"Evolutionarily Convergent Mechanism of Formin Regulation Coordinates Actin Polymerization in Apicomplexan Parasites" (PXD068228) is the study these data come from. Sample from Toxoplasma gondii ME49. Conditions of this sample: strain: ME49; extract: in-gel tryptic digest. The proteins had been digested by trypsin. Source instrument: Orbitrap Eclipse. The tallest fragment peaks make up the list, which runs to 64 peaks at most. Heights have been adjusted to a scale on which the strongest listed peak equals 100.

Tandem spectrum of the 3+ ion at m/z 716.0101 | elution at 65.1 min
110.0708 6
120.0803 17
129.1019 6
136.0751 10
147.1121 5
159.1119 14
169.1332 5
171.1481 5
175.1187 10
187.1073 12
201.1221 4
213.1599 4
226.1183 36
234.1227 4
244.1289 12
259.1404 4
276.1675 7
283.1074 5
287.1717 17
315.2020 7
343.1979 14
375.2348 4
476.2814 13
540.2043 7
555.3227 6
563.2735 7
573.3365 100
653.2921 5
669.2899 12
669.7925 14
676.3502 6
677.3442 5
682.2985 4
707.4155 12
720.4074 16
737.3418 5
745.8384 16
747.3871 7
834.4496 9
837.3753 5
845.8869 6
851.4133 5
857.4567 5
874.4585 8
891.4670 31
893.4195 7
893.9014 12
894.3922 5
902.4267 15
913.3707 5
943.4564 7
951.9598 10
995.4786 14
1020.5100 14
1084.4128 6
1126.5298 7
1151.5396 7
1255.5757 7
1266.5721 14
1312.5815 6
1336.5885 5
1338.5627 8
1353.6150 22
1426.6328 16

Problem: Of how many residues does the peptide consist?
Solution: Residue count: 20.

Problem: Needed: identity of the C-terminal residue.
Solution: Residue: arginine (R).

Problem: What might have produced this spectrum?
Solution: GSVVLAEHSDMEGNFPTVTR (99%)

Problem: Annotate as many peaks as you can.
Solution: imm H (110.07), imm F (120.08), int. SV-CO (159.11), y1 (175.12), int. SV (187.11), int. TV (201.12), int. VL (213.16), b3-H2O (226.12), b3 (244.13), y2-NH3 (259.14), y2 (276.17), y5^2 (287.17), a4 (315.20), b4 (343.20), y3 (375.23), y4 (476.28), y5-H2O (555.32), y5 (573.34), y6 (720.41), y13^2 (745.84), y7 (834.45), y15-NH3^2 (837.38), y15^2 (845.89), y8 (891.47), y16-H2O^2 (893.42), y16-NH3^2 (893.90), y16^2 (902.43), y17-NH3^2 (943.46), y17^2 (951.96), b10 (995.48), y9 (1020.51), b11 (1126.53), y10 (1151.54), b12 (1255.58), y11 (1266.57), b13 (1312.58), y12-NH3 (1336.59), y12 (1353.62), b14 (1426.63)